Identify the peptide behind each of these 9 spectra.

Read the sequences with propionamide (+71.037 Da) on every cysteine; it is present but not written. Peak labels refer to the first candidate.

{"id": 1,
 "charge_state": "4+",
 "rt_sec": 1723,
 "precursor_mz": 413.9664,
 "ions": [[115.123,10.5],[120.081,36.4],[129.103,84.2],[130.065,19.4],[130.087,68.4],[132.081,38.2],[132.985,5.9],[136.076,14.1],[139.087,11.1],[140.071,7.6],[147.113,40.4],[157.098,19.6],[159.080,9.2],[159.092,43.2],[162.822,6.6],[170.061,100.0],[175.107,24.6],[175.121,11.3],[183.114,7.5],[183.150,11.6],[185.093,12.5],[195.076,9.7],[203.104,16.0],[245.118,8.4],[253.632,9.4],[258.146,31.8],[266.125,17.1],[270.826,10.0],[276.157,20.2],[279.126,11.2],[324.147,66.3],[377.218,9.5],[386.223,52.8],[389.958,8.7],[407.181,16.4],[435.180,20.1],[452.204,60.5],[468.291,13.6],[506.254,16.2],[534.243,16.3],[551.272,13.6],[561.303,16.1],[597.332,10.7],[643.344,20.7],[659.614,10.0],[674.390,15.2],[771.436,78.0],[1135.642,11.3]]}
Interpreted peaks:
147.113: y1
276.157: y2
203.104: y3++
561.303: y4
674.390: y5
771.436: y6
386.223: y6++
324.147: b2
452.204: b3
551.272: b4
129.103: y1-H2O
130.087: y1-NH3
258.146: y2-H2O
377.218: y6-H2O++
435.180: b3-NH3
534.243: b4-NH3
266.125: HQ internal
159.092: imm(W)
Call: WHQVETTPLREEK (99%)
Precursor error: +2.8 ppm; Organism: Homo sapiens; Order taken from the database: W1-H2, E5-T7

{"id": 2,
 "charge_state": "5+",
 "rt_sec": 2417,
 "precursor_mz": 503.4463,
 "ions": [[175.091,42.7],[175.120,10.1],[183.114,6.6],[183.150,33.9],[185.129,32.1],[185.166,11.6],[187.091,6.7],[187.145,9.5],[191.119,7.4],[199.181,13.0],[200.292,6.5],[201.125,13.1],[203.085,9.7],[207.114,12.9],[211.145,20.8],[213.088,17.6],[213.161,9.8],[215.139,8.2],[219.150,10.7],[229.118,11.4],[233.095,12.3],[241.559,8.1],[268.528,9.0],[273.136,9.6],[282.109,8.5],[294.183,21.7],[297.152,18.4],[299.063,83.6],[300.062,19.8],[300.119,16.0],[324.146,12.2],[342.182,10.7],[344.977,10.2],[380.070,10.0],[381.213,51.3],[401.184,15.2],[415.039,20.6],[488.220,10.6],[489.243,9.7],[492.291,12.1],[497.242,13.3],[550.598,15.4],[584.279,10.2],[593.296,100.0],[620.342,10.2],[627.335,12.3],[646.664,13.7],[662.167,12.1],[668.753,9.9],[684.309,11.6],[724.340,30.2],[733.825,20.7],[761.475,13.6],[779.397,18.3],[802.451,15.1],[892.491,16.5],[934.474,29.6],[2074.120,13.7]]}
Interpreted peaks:
294.183: y2
381.213: y3
593.296: y5
297.152: y5++
724.340: y6
934.474: y8
185.129: b2
282.109: PDS-H2O internal
300.119: PDS internal
Call: IAMEFNHLYHWHPLMPDSFK (90%)
Precursor error: +5.2 ppm; Organism: Homo sapiens; Order taken from the database: I1-A2, M3-H12, P13-L14, P16-D17, F19-K20

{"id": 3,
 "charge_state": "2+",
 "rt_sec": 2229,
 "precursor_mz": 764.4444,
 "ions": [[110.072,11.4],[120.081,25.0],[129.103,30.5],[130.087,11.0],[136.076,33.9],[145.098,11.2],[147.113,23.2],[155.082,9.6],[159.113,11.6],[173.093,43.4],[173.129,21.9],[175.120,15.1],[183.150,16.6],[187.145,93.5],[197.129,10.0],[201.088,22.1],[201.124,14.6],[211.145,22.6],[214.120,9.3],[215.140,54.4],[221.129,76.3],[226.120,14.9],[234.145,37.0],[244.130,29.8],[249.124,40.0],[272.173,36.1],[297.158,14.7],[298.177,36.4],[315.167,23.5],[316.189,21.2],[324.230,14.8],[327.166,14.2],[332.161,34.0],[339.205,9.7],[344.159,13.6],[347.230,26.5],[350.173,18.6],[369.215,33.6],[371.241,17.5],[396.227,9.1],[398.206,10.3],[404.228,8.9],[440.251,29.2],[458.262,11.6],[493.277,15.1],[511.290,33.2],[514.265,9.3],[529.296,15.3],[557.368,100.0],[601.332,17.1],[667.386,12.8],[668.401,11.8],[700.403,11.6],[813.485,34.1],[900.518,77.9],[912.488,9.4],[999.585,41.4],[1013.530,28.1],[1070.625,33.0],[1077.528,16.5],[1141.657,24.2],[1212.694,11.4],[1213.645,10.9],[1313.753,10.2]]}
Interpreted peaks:
147.113: y1
234.145: y2
347.230: y3
557.368: y5
813.485: y8
900.518: y9
999.585: y10
1070.625: y11
1141.657: y12
1212.694: y13
1313.753: y14
215.140: b2
316.189: b3
458.262: b5
529.296: b6
129.103: y1-H2O
130.087: y1-NH3
668.401: y6-NH3
197.129: b2-H2O
298.177: b3-H2O
369.215: b4-H2O
440.251: b5-H2O
511.290: b6-H2O
187.145: a2
145.098: TA-CO internal
155.082: TA-H2O internal
173.093: TA internal
173.129: LS-CO internal
183.150: PI-CO internal
201.124: LS internal
211.145: PI internal
214.120: AAA internal
226.120: QP internal
244.130: TAA internal
297.158: AQP internal
315.167: TAAA internal
324.230: PIL internal
339.205: QPI internal
344.159: SGAQ internal
Call: TLTAAAVSGAQPILSK (99%)
Precursor error: +4.9 ppm; Organism: Homo sapiens; Order taken from the database: T1-L2, G9-Q11, P12-I13

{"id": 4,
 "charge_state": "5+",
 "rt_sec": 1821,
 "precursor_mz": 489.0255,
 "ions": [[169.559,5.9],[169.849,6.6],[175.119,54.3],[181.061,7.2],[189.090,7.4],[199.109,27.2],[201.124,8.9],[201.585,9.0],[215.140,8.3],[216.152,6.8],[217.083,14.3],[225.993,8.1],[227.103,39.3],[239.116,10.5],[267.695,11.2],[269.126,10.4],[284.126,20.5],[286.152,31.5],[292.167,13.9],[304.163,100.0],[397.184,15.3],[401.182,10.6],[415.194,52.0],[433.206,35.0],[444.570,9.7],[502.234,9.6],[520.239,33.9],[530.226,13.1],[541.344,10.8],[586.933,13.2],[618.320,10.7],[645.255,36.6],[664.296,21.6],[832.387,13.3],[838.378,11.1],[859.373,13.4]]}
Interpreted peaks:
175.119: y1
304.163: y2
433.206: y3
520.239: y4
664.296: y6
401.182: b3
530.226: b4
645.255: b5
859.373: b7
286.152: y2-H2O
415.194: y3-H2O
502.234: y4-H2O
217.083: a2
199.109: PE-CO internal
215.140: IT internal
227.103: PE internal
239.116: TH internal
284.126: PEG internal
292.167: YK internal
Call: DEREDITHTYKYPEGSSEER (90%)
Precursor error: +5.4 ppm; Organism: Homo sapiens; Order taken from the database: D1-R3, I6-T7, H8-E14, G15-S16

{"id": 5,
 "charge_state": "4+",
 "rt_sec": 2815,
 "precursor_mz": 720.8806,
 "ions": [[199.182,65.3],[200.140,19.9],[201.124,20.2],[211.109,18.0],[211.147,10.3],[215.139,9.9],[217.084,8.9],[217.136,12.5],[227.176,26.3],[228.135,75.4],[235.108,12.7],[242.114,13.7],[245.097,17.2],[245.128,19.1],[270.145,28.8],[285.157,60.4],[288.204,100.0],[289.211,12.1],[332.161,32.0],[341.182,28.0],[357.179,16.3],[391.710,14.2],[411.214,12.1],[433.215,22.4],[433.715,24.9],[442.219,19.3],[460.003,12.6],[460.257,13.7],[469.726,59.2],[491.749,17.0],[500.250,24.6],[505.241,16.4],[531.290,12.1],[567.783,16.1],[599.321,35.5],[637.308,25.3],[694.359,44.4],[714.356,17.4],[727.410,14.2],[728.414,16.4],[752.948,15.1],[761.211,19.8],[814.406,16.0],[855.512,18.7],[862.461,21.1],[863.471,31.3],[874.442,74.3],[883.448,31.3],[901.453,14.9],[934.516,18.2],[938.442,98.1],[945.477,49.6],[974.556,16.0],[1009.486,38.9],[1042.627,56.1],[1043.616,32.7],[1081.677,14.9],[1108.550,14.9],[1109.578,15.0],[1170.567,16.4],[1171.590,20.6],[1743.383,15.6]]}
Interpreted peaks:
288.204: y2
460.257: y4
531.290: y5
694.359: y6
938.442: y8
469.726: y8++
1009.486: y9
505.241: y9++
1108.550: y10
227.176: b2
874.442: y8-CH4SO
945.477: y9-CH4SO
199.182: a2
285.157: AVN internal
332.161: PFS internal
357.179: AGDL internal
500.250: PFSPA internal
599.321: PFSPAV internal
Call: LIPFSPAVNTSVSTVASTVAPM(ox)YAGDLR (90%)
Precursor error: +6.7 ppm; Organism: Homo sapiens; Order taken from the database: P3-T18, P21-M22, G25-D26, L27-R28

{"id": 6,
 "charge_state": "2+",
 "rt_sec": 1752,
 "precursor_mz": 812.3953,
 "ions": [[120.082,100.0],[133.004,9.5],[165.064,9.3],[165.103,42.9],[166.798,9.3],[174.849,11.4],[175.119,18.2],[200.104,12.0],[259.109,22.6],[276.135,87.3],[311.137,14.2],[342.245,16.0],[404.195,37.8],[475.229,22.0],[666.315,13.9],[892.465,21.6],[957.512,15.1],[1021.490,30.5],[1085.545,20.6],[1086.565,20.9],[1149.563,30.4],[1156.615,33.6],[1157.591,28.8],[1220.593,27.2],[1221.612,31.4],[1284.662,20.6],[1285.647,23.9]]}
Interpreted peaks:
175.119: y1
892.465: y7
1021.490: y8
1149.563: y9
1220.593: y10
276.135: b2
404.195: b3
475.229: b4
1284.662: y11-CH4SO
666.315: y11-NH3++
259.109: b2-NH3
200.104: QA internal
120.082: imm(F)
Call: FQQAQEELAEM(ox)KR (99%)
Precursor error: +2.3 ppm; Organism: Homo sapiens; Order taken from the database: F1-Q2, E7-K12

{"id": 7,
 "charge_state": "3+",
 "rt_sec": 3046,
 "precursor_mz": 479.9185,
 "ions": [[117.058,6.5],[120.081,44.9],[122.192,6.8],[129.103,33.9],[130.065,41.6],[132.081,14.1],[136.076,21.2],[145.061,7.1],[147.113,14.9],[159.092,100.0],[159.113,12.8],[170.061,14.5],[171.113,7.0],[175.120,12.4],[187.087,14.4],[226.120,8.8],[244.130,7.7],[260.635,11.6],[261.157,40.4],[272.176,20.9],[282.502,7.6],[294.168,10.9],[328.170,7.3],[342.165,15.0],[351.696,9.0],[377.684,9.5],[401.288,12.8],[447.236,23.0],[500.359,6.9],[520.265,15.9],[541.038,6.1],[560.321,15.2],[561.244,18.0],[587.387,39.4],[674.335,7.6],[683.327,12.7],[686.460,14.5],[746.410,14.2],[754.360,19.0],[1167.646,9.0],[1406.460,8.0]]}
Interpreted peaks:
147.113: y1
261.157: y2
447.236: y3
560.321: y4
145.061: b2
129.103: y1-H2O
244.130: y2-NH3
561.244: b5-H2O
674.335: b6-H2O
120.081: imm(F)
159.092: imm(W)
Call: SGFWTIWLWNK (99%)
Precursor error: +6.6 ppm; Organism: Homo sapiens; Order taken from the database: S1-G2, F3-W7

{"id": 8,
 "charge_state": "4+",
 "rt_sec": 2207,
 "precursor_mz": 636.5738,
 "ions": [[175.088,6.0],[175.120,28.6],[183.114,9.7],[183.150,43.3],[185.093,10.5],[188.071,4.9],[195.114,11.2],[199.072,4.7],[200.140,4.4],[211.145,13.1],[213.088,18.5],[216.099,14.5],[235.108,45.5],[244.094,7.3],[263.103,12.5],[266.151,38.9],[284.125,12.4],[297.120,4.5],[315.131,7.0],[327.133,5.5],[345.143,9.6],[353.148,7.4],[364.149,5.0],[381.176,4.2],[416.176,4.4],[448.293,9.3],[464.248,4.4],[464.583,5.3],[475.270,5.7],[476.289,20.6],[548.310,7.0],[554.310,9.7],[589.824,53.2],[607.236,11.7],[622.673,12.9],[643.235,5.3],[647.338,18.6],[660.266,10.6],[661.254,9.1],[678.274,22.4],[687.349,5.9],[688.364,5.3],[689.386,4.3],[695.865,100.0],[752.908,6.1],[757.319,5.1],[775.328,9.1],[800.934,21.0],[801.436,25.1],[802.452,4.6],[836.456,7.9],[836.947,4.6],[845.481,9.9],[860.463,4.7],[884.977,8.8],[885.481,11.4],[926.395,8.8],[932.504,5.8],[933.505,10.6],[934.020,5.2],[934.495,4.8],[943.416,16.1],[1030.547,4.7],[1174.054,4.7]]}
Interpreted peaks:
175.120: y1
475.270: y8++
554.310: y10++
589.824: y11++
647.338: y12++
695.865: y13++
464.248: y13+++
800.934: y15++
836.456: y16++
884.977: y17++
933.505: y18++
622.673: y18+++
263.103: b2
364.149: b3
607.236: b5
678.274: b6
775.328: b7
943.416: b9
548.310: y4-NH3
845.481: y7-NH3
932.504: y8-NH3
687.349: y13-NH3++
660.266: b6-H2O
661.254: b6-NH3
757.319: b7-H2O
926.395: b9-NH3
235.108: a2
183.150: PL-CO internal
185.093: SP internal
195.114: PP internal
211.145: PL internal
213.088: PD internal
216.099: TN internal
244.094: NE internal
266.151: APP internal
284.125: PDA internal
297.120: NEA-H2O internal
315.131: NEA internal
327.133: TNE-H2O internal
345.143: TNE internal
416.176: TNEA internal
476.289: PPAPL internal
464.583: y13+++ isotope
801.436: y15++ isotope
885.481: y17++ isotope
Call: DFTNEAPPAPLPDASASPLSPHRR (99%)
Precursor error: +3.8 ppm; Organism: Homo sapiens; Order taken from the database: D1-F2, N4-E5, P10-L11, S15-A16, S17-R23

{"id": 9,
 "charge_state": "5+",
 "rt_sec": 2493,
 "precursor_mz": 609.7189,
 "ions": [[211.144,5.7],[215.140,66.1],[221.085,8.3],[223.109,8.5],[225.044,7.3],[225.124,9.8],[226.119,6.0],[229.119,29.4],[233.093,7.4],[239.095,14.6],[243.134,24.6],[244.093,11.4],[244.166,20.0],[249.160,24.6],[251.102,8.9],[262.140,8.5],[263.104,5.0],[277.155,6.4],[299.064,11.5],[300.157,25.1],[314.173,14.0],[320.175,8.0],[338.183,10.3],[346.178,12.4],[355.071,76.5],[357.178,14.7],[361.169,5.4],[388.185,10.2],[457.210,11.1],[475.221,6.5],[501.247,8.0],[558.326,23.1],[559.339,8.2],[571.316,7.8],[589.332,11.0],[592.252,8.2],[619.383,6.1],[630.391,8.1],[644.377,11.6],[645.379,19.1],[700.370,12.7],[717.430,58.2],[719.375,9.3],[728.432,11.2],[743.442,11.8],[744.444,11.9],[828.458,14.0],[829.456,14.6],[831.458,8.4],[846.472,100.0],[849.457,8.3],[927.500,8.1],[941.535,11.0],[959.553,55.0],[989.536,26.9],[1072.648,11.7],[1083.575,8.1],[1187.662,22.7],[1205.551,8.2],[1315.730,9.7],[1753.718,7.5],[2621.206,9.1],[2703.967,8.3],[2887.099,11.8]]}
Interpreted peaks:
262.140: y2
630.391: y5
717.430: y6
846.472: y7
959.553: y8
1072.648: y9
1187.662: y10
1315.730: y11
300.157: b3
501.247: b14+++
828.458: y7-H2O
829.456: y7-NH3
941.535: y8-H2O
314.173: AEL internal
320.175: SIH-H2O internal
338.183: SIH internal
357.178: DIQ internal
388.185: SGDK internal
Call: VAELYSIHNSGDKSDIQDLLESVRLDK (90%)
Precursor error: +3.9 ppm; Organism: Homo sapiens; Order taken from the database: V1-E3, L4-S14, D15-I16, V23-L25, D26-K27

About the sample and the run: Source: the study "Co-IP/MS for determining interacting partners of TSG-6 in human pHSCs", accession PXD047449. Sample organism: Homo sapiens. Sample conditions: material: primary hepatic stellate cells; treatment: vehicle (PBS); time: 1 h; extract: anti-His tag co-immunoprecipitation. The digestion used trypsin. Note that the data were acquired on Orbitrap Fusion with HCD fragmentation.